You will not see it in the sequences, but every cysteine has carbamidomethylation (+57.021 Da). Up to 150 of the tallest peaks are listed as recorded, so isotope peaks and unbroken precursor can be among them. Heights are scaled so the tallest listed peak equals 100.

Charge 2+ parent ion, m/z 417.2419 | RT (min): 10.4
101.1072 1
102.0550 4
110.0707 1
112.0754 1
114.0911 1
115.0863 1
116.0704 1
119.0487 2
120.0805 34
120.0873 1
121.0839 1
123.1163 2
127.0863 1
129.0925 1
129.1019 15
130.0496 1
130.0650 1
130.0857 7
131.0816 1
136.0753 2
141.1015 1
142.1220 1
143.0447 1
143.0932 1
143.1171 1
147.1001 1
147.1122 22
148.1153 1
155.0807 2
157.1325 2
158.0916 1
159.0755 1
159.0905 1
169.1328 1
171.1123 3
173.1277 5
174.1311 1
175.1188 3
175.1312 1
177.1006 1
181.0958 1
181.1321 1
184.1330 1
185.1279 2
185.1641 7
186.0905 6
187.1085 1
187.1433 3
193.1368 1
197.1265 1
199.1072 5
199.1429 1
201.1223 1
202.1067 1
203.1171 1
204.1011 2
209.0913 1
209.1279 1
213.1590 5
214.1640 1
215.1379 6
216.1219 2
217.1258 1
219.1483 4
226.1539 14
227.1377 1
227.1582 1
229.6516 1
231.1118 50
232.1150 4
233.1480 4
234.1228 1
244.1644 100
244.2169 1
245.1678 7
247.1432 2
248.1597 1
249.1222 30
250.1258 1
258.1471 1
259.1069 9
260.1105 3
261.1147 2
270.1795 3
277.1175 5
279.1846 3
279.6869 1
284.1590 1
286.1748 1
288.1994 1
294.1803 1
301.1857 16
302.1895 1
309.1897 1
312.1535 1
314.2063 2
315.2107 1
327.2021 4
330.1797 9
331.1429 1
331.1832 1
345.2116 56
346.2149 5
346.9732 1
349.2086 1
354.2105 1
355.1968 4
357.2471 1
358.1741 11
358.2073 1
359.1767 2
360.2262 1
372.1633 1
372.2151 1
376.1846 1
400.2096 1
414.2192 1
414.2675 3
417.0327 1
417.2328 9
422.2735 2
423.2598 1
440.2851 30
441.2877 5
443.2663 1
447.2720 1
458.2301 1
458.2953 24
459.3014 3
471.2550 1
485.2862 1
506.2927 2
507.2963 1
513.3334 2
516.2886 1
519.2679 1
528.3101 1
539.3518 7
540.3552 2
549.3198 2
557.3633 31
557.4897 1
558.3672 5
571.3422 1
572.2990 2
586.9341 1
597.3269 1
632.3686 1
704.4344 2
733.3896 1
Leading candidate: EFVLTPK
Reliability: 99%
Modified residues: none
Error: -0.2 ppm
Share of listed intensity explained: 73%
Cleavages seen: 6 of 6
Source protein: Cathepsin D (ctsD, O76856)
Position in protein: 319-325
Measured neutral mass: 832.469 Da
Peak annotations:
Imm-K	101.11
a1	102.06
Imm-F	120.08
Imm-F M+1	121.08
y1-H2O	129.10
y1-NH3	130.09
y1	147.11
y1 M+1	148.12
int(TP-CO)	171.11
int(TP-H2O)	181.10
int(VL-CO)	185.16
int(LT-CO)	187.14
int(LT-H2O)	197.13
int(TP)	199.11
int(VL)	213.16
int(VL) M+1	214.16
int(LT)	215.14
int(FV-CO)	219.15
y2-H2O	226.15
y2-NH3	227.14
y2-H2O M+1	227.16
y4(2+)	229.65
y2	244.16
y2 M+1	245.17
int(FV)	247.14
a2	249.12
a2 M+1	250.13
b2-H2O	259.11
b2-H2O M+1	260.11
y5-H2O(2+)	270.18
b2	277.12
y5(2+)	279.18
y5(2+) M+1	279.69
int(VLT)	314.21
int(VLT) M+1	315.21
y3-H2O	327.20
y3	345.21
y3 M+1	346.21
b3-H2O	358.17
b3-H2O M+1	359.18
int(FVL)	360.23
b3	376.18
y4-H2O	440.29
y4-H2O M+1	441.29
y4	458.30
y4 M+1	459.30
b4-H2O	471.26
y5-H2O	539.35
y5-H2O M+1	540.36
y5	557.36
y5 M+1	558.37
y6	704.43

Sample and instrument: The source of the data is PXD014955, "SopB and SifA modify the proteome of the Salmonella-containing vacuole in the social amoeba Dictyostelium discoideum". The study's record names Dictyostelium discoideum and Salmonella enterica subsp. enterica serovar Typhimurium str. 14028S. Conditions of this sample: fraction: gel slice 7. Digestion was done with trypsin. MS/MS on Q Exactive, fragmentation by HCD.